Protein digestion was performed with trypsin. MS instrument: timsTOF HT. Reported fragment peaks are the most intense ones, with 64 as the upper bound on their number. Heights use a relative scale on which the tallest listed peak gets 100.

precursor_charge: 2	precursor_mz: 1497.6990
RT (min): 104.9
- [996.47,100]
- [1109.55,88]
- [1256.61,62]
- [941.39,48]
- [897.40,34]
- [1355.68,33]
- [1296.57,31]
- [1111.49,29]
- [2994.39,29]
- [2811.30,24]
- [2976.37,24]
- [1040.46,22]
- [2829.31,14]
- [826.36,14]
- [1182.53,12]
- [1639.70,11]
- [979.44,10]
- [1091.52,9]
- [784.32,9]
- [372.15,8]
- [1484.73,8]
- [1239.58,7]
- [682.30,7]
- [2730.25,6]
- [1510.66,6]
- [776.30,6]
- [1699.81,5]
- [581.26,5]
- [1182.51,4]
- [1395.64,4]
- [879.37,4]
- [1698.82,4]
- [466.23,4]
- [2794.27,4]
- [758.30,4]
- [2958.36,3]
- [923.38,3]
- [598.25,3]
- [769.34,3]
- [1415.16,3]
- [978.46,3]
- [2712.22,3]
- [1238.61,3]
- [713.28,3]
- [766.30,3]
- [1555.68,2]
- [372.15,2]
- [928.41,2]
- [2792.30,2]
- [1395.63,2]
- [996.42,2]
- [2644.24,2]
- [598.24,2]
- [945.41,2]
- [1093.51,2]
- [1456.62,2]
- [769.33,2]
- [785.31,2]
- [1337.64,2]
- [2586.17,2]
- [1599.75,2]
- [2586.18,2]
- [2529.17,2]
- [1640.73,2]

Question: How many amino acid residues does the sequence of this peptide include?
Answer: 29 amino acid residues.

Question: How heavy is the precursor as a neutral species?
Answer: First m/z − 1.00728, then × 2: 2993.383 Da.

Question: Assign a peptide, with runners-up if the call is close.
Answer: NQEPEDALVLFVEDVNAAVDGSTDGGSVF
Confidence: 99%
Alternatives: -

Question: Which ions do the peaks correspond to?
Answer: 372.15 [b3], 466.23 [y5], 581.26 [y6], 598.25 [b5], 682.30 [y7], 713.28 [b6], 766.30 [b7-H2O], 769.34 [y8], 784.32 [b7], 826.36 [y9], 879.37 [b8-H2O], 897.40 [b8], 923.38 [y10-H2O], 941.39 [y10], 978.46 [b9-H2O], 979.44 [b9-NH3], 996.47 [b9], 1040.46 [y11], 1109.55 [b10], 1111.49 [y12], 1182.53 [y13], 1238.61 [b11-H2O], 1239.58 [b11-NH3], 1256.61 [b11], 1296.57 [y14], 1355.68 [b12], 1395.64 [y15], 1484.73 [b13], 1510.66 [y16], 1599.75 [b14], 1639.70 [y17], 1698.82 [b15], 1699.81 [b15 iso1], 2529.17 [b24], 2586.18 [b25], 2712.22 [b27-H2O], 2730.25 [b27], 2811.30 [b28-H2O], 2829.31 [b28], 2994.39 [prec]

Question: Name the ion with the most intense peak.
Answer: m/z 996.47: b9, the first 9 residues (NQEPEDALV), charge 1+.